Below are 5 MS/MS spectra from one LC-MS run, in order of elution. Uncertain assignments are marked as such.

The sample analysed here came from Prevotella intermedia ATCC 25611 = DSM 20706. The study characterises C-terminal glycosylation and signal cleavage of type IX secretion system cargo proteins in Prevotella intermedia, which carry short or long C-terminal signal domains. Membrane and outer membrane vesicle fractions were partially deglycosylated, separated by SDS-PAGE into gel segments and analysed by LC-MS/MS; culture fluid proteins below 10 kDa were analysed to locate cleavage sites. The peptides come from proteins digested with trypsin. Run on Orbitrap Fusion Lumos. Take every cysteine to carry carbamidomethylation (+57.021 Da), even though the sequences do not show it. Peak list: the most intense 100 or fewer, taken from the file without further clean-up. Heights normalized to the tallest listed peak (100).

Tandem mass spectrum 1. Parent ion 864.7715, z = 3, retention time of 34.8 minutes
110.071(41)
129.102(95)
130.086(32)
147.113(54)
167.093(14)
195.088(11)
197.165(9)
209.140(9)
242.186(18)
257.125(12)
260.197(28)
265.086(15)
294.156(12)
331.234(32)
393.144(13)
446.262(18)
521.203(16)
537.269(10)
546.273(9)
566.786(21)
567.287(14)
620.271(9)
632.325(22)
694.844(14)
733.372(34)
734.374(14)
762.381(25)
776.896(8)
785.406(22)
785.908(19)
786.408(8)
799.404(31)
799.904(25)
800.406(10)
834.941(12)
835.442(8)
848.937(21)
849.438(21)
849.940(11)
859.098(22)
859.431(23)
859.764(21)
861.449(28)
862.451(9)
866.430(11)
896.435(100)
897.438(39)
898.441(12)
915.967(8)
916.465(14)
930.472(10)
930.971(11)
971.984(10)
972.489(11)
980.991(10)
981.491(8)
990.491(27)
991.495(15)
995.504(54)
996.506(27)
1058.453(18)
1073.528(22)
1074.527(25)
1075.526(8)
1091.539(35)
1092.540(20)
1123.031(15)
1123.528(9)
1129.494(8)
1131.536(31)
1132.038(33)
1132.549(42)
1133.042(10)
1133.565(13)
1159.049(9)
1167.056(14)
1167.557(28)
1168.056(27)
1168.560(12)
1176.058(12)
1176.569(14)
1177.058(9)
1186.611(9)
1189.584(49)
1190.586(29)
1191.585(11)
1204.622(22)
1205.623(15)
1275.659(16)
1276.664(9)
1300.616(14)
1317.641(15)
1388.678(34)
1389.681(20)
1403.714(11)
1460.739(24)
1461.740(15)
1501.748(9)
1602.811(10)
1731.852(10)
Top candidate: KLTM(diox)QQVETIAQGHVYTGEDALK
Chance of being right: 90%
Precursor neutral mass: 2591.293 Da; Residues whose order the peaks leave open: K1-L2, T3-Q6, G18-E19
Annotated peaks:
mz,ion
147.113,y1+
260.197,y2+
331.234,y3+
446.262,y4+
632.325,y6+
733.372,y7+
896.435,y8+
995.504,y9+
566.786,y10++
1189.584,y11+
1317.641,y12+
1388.678,y13+
694.844,y13++
1602.811,y15+
1731.852,y16+
866.430,y16++
915.967,y17++
1176.058,y21++
242.186,b2+
762.381,b6+
861.449,b7+
990.491,b8+
1091.539,b9+
546.273,b9++
1204.622,b10+
1275.659,b11+
1403.714,b12+
1460.739,b13+
799.404,b14++
848.937,b15++
930.472,b16++
980.991,b17++
1131.536,b20++
1167.056,b21++
129.102,y1-H2O+
130.086,y1-NH3+
1300.616,y12-NH3+
1167.557,y21-NH3++
1073.528,b9-H2O+
537.269,b9-H2O++
1186.611,b10-H2O+
971.984,b17-H2O++
1123.031,b20-NH3++
859.098,precursor-NH3+++
167.093,GH-CO internal
195.088,GH internal
257.125,QQ internal
265.086,TM(diox) internal
294.156,GHV internal
393.144,TM(diox)Q internal
521.203,TM(diox)QQ internal
110.071,immonium H
567.287,y10++ iso1
734.374,y7+ iso1
799.904,b14++ iso1
800.406,b14++ iso2
849.438,b15++ iso1
849.940,b15++ iso2
859.431,precursor-NH3+++ iso1
859.764,precursor-NH3+++ iso2
862.451,b7+ iso1
897.438,y8+ iso1
898.441,y8+ iso2
916.465,y17++ iso1
930.971,b16++ iso1
972.489,b17-H2O++ iso1
981.491,b17++ iso1
991.495,b8+ iso1
996.506,y9+ iso1
1074.527,b9-H2O+ iso1
1075.526,b9-H2O+ iso2
1092.540,b9+ iso1
1123.528,b20-NH3++ iso1
1132.038,b20++ iso1
1132.549,b20++ iso2
1133.042,b20++ iso3
1168.056,y21-NH3++ iso1
1168.560,y21-NH3++ iso2
1176.569,y21++ iso1
1190.586,y11+ iso1
1191.585,y11+ iso2
1205.623,b10+ iso1
1276.664,b11+ iso1
1389.681,y13+ iso1
1461.740,b13+ iso1

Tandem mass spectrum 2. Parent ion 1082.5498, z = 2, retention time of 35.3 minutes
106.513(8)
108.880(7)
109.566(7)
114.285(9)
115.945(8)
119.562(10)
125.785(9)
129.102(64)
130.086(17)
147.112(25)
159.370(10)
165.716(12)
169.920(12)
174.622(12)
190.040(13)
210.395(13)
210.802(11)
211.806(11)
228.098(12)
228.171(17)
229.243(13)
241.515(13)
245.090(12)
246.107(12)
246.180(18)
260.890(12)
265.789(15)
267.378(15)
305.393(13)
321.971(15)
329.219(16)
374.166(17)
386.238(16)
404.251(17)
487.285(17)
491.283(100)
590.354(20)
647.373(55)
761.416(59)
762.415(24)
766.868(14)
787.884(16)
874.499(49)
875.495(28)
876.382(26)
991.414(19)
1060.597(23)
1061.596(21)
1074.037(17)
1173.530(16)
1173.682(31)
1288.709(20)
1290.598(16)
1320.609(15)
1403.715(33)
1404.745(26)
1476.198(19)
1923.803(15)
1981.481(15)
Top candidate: KVTSANCN(deam)DLSVINGVSGTVK
Chance of being right: 90%
Next best: KVTSAN(deam)CNDLSVINGVSGTVK, probability 5%
Precursor neutral mass: 2163.085 Da; Residues whose order the peaks leave open: K1-V2, S4-A5, N6-N8, S11-V12, G18-T19
Annotated peaks under the best match:
mz,ion
147.112,y1+
246.180,y2+
404.251,y4+
491.283,y5+
590.354,y6+
647.373,y7+
761.416,y8+
874.499,y9+
1060.597,y11+
1173.682,y12+
1288.709,y13+
228.171,b2+
329.219,b3+
487.285,b5+
876.382,b8+
991.414,b9+
1290.598,b12+
787.884,b15++
129.102,y1-H2O+
130.086,y1-NH3+
386.238,y4-H2O+
1173.530,b11-H2O+
1074.037,precursor-NH3++
228.098,SGT-H2O internal
246.107,SGT internal
374.166,TSAN internal
762.415,y8+ iso1
875.495,y9+ iso1
1061.596,y11+ iso1

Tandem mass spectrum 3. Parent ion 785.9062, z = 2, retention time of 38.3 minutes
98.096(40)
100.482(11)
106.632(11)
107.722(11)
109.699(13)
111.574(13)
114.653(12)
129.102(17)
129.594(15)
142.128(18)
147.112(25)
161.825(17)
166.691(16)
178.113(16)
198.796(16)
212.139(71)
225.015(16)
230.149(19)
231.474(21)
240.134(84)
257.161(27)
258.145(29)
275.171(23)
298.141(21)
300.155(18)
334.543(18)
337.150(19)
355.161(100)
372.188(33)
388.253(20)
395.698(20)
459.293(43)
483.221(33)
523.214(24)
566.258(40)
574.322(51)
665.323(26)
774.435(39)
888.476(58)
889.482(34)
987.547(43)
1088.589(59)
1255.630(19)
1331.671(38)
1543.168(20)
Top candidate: (+26)-VNDQTVNSIDALQK
Chance of being right: 70%
Precursor neutral mass: 1569.798 Da
Annotated peaks:
mz,ion
147.112,y1+
275.171,y2+
388.253,y3+
459.293,y4+
574.322,y5+
774.435,y7+
888.476,y8+
987.547,y9+
1088.589,y10+
1331.671,y12+
240.134,b2+
355.161,b3+
483.221,b4+
129.102,y1-H2O+
257.161,y2-H2O+
258.145,y2-NH3+
337.150,b3-H2O+
566.258,b5-H2O+
665.323,b6-H2O+
98.096,a1+
212.139,a2+
300.155,IDA internal
889.482,y8+ iso1

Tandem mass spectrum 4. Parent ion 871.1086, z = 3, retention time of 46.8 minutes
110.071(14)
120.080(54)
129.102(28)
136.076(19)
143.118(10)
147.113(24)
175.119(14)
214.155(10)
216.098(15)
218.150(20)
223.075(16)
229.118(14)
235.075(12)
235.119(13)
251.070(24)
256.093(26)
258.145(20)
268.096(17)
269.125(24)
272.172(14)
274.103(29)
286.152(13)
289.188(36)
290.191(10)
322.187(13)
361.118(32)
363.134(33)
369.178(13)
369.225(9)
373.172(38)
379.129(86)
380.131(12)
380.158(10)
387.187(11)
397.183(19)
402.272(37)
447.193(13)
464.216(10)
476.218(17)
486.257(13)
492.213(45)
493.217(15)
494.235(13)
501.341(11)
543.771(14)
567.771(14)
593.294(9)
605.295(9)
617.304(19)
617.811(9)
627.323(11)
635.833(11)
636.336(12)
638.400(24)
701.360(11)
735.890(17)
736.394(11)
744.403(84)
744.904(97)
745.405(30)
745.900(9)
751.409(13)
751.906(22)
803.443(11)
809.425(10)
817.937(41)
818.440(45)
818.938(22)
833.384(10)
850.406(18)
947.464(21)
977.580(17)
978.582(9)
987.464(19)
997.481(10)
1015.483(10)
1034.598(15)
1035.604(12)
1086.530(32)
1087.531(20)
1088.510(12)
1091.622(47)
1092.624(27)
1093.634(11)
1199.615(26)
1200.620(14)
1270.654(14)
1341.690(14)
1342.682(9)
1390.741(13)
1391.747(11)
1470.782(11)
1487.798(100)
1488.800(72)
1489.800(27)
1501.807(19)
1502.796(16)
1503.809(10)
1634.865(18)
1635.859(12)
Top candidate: M(diox)SQLLDSAVFPGNQGGPLEHVIAAK
Chance of being right: 85%
Precursor neutral mass: 2610.304 Da; Residues whose order the peaks leave open: M1-S2, D6-V9, G12-Q14, P17-E19
Annotated peaks:
mz,ion
147.113,y1+
218.150,y2+
289.188,y3+
402.272,y4+
501.341,y5+
638.400,y6+
977.580,y9+
1034.598,y10+
1091.622,y11+
1390.741,y14+
1487.798,y15+
744.403,y15++
1634.865,y16+
817.937,y16++
251.070,b2+
379.129,b3+
492.213,b4+
605.295,b5+
129.102,y1-H2O+
1470.782,y15-NH3+
735.890,y15-NH3++
809.425,y16-NH3++
361.118,b3-H2O+
223.075,a2+
464.216,a4+
216.098,SQ internal
229.118,LD internal
256.093,DSA-H2O internal
258.145,SAV internal
269.125,PGN internal
274.103,DSA internal
373.172,DSAV internal
387.187,LDSA internal
397.183,PGNQ internal
110.071,immonium H
120.080,immonium F
290.191,y3+ iso1
380.131,b3+ iso1
493.217,b4+ iso1
736.394,y15-NH3++ iso1
744.904,y15++ iso1
745.405,y15++ iso2
745.900,y15++ iso3
818.440,y16++ iso1
818.938,y16++ iso2
978.582,y9+ iso1
1035.604,y10+ iso1
1092.624,y11+ iso1
1093.634,y11+ iso2
1391.747,y14+ iso1
1488.800,y15+ iso1
1489.800,y15+ iso2
1635.859,y16+ iso1

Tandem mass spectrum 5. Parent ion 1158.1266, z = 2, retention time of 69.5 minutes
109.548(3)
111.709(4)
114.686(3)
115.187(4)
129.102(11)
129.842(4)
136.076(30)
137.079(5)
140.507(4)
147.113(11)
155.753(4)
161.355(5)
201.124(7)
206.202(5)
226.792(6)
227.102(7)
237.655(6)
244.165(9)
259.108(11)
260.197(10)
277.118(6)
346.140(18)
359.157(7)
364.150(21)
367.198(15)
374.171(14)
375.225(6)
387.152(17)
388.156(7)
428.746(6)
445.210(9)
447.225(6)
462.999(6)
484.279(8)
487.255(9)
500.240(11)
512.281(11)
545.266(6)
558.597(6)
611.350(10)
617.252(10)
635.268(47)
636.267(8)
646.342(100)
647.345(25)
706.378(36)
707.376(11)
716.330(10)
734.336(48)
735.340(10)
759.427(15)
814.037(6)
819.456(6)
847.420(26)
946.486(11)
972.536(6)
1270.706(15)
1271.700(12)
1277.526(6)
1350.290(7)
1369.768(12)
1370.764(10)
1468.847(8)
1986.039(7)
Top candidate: (ac)-YASVGDVIVVAVQNVIPSSDIK
Chance of being right: 90%
Precursor neutral mass: 2314.239 Da; Residues whose order the peaks leave open: Y1-A2, V4-D6, A11-Q13, N14-V15, P17-S19
Annotated peaks:
mz,ion
147.113,y1+
260.197,y2+
375.225,y3+
646.342,y6+
759.427,y7+
972.536,y9+
1270.706,y12+
1369.768,y13+
1468.847,y14+
277.118,b2+
364.150,b3+
635.268,b6+
734.336,b7+
847.420,b8+
946.486,b9+
129.102,y1-H2O+
259.108,b2-H2O+
346.140,b3-H2O+
445.210,b4-H2O+
617.252,b6-H2O+
716.330,b7-H2O+
359.157,SVGD internal
387.152,PSSD internal
136.076,immonium Y
137.079,immonium Y iso1
388.156,PSSD internal iso1
636.267,b6+ iso1
647.345,y6+ iso1
735.340,b7+ iso1
1271.700,y12+ iso1
1370.764,y13+ iso1